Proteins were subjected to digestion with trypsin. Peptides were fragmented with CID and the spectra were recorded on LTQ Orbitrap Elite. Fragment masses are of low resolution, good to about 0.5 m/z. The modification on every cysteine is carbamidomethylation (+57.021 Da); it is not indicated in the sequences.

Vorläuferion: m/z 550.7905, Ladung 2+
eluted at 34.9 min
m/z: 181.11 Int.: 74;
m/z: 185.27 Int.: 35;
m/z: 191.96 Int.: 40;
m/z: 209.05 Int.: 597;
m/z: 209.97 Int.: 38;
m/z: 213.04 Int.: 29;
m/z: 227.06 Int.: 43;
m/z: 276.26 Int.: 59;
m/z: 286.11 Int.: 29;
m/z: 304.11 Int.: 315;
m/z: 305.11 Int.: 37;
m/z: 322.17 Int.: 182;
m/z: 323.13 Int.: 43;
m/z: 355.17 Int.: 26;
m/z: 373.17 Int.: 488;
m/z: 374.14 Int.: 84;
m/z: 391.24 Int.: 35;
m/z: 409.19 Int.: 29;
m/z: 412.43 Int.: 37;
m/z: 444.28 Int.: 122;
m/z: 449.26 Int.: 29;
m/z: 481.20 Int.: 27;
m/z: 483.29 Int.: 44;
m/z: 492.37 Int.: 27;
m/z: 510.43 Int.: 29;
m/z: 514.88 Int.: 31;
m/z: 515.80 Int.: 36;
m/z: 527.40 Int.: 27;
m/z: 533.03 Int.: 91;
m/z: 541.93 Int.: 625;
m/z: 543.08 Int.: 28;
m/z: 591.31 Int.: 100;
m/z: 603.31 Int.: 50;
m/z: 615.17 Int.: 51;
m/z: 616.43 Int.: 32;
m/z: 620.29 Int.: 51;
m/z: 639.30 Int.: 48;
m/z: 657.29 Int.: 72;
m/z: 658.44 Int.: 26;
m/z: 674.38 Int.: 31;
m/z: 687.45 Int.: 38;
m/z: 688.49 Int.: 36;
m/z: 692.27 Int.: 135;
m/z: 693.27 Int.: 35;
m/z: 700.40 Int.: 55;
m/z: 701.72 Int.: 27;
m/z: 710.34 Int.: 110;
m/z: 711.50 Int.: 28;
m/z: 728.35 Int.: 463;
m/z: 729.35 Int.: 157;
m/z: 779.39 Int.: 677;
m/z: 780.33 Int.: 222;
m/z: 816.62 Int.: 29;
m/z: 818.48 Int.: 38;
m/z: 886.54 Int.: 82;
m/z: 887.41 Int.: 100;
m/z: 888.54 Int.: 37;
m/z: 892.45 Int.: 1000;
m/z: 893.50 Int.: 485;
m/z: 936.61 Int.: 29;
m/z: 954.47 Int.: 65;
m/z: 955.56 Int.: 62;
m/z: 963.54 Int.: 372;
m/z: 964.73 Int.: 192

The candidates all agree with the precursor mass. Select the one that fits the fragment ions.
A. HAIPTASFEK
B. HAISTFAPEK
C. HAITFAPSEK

Option B: HAISTFAPEK.

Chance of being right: 0.99
Annotation: 276.26 y2, 373.17 y3, 444.28 y4, 591.31 y5, 692.27 y6, 779.39 y7, 892.45 y8, 963.54 y9, 209.05 b2, 322.17 b3, 409.19 b4, 657.29 b6, 728.35 b7, 954.47 b9, 355.17 y3-H2O, 674.38 y6-H2O, 304.11 b3-H2O, 391.24 b4-H2O, 639.30 b6-H2O, 710.34 b7-H2O, 181.11 a2, 700.40 a7, 541.93 precursor-H2O^2, 374.14 y3 isotope, 658.44 b6 isotope, 693.27 y6 isotope, 711.50 b7-H2O isotope, 729.35 b7 isotope, 780.33 y7 isotope, 893.50 y8 isotope, 964.73 y9 isotope